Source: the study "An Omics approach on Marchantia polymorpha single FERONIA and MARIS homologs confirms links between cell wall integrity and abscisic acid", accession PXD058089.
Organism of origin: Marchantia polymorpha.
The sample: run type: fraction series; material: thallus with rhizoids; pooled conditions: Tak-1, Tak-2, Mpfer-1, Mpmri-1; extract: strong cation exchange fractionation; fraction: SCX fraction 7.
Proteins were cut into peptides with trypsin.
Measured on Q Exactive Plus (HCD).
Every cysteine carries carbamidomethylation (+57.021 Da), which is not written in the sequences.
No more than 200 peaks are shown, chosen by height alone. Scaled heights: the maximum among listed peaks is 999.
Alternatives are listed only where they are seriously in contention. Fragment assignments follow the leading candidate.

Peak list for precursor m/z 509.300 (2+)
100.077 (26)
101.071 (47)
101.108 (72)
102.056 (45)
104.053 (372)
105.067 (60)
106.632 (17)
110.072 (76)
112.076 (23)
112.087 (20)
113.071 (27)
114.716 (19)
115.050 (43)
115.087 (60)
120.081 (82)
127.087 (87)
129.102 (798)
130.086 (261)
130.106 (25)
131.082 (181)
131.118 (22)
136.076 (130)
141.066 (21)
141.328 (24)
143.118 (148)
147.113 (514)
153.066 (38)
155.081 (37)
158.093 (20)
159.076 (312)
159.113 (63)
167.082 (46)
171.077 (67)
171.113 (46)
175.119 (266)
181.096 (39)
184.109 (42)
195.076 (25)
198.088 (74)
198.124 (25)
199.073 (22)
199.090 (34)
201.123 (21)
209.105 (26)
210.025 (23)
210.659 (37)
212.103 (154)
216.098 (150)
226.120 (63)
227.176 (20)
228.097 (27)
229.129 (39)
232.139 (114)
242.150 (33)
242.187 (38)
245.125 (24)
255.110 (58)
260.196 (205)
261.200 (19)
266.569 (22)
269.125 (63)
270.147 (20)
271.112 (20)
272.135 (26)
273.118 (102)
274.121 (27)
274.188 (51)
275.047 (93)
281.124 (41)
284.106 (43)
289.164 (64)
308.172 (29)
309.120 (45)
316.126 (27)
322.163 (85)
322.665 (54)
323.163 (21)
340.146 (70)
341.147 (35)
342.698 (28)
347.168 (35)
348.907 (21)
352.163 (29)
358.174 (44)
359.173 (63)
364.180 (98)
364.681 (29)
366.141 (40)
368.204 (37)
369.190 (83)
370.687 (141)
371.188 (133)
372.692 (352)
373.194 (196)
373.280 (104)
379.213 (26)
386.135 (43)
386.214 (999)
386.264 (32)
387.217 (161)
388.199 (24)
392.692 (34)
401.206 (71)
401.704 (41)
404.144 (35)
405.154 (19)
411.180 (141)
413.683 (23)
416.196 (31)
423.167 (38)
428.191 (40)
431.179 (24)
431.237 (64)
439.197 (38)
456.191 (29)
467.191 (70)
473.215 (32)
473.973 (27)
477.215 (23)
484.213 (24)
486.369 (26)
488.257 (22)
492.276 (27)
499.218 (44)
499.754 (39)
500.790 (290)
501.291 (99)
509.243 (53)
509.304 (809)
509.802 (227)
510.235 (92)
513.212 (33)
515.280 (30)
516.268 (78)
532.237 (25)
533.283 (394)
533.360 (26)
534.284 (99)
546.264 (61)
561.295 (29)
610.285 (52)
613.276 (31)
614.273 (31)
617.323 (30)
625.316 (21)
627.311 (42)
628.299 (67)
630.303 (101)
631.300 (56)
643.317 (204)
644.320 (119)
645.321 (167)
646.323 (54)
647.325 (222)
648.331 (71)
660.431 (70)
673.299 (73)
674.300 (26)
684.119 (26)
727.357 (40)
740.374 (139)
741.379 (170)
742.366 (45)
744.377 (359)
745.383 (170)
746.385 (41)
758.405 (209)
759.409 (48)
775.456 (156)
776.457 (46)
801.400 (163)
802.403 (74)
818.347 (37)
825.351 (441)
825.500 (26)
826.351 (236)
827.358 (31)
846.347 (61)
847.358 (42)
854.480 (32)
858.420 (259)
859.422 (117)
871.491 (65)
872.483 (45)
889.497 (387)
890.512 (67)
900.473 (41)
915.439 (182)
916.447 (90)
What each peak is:
ion	m/z
y1+ +K	147.113
y2+ +L	260.196
y3+ +L	373.280
y4+ +I	486.369
y6+ +SS	660.431
y7+ +D	775.456
y8+ +N	889.497
b3+ +KND	358.174
b5+ +SS	532.237
b6+ +I	645.321
b7+ +L	758.405
b8+ +L	871.491
y1-H2O+	129.102
y1-NH3+	130.086
y2-H2O+	242.187
y8-NH3+	872.483
b2-NH3+	226.120
b6-H2O+	627.311
b6-NH3+	628.299
b7-NH3+	741.379
a1+	101.108
a6+	617.323
precursor-NH3++	500.790
precursor++	509.304
internal NDSS	404.144
y1-H2O+ isotope	130.106
y2+ isotope	261.200
precursor-NH3++ isotope	501.291
precursor++ isotope	509.802
b6+ isotope	646.323
b7+ isotope	759.409
y7+ isotope	776.457
Sequence: KNDSSILLK [99%]
Mods: none
Elemental formula: C44H80N12O15
Theoretical neutral mass: 1016.5866 Da
Share of listed intensity explained: 30%
From protein: TATA element modulatory factor 1 TATA binding domain-containing protein (AXG93_3017s1040, A0A176WHG9)
Taxon: Marchantia polymorpha
Precursor neutral mass: 1016.585 Da
Probably co-isolated: TGGGPNFPNR/2 at m/z 508.75, with b2+ 159.076, y1+ 175.119, b3+ 216.098, b4+ 273.118, y2+ 289.164, y3+ 386.214, b6+ 484.213, y4+ 533.283, y5+ 647.325, y6+ 744.377, y7+ 801.400, y8+ 858.420, y9+ 915.439